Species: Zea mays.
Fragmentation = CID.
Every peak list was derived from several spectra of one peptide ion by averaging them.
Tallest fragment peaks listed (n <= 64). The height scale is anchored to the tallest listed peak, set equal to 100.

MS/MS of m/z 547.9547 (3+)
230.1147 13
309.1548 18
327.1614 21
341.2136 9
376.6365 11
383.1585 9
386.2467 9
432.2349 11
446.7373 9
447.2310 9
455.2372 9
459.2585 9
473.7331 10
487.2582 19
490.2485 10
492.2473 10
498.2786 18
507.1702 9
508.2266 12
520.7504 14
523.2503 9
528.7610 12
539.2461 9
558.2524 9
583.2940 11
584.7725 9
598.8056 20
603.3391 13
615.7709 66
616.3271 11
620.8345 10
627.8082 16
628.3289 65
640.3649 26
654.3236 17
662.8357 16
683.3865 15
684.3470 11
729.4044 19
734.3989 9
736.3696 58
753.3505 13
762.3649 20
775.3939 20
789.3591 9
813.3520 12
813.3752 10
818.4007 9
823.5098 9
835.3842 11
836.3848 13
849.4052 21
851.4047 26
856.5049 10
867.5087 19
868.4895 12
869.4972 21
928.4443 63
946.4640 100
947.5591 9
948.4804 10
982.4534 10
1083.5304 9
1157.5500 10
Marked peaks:
473.7331 → y8++
487.2582 → y4
598.8056 → y10++
654.3236 → y11-NH3++
662.8357 → y11++
736.3696 → y12++
762.3649 → y6
849.4052 → y7
928.4443 → y8-H2O
946.4640 → y8
1083.5304 → y9
Best hit: AVFQLHPSFQNPTR 99%
Molecular formula: C75H112N22O20; Matched intensity: 32%; Residues the ladder does not order: A1-V2, F9-Q10, N11-R14